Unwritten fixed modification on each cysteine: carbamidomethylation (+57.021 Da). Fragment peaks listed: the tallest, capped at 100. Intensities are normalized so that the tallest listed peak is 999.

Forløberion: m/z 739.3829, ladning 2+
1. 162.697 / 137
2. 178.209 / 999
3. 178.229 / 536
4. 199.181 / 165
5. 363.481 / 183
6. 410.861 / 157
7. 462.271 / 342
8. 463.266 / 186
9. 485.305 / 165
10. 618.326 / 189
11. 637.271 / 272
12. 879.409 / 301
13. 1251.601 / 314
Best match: LLSWVK[+114.0429]SSGCAR (0.90)
Modifications: a diglycine remnant of ubiquitin on K6
Elemental formula: C63H104N20O19S
Calculated mass: 1476.7507 Da
Bonds covered: 3 of 11
Species: Homo sapiens
Measured neutral mass: 1476.751 Da
Order not shown by the fragments: S3-V5, S7-R12
Ions assigned:
- 199.18: a2
- 637.27: y6
- 879.41: y7
- 1251.60: y10

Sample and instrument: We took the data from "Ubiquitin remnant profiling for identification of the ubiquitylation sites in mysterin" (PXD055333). The sample was taken from Homo sapiens. Sample conditions: strain: HEK293T; material: cells; genotype: mysterin ATPase mutant (K2426A/K2775A) overexpression; extract: K-ε-GG ubiquitin remnant peptide enrichment. The sample was digested using trypsin. Tandem mass spectra were obtained on Orbitrap Fusion Lumos by means of HCD fragmentation.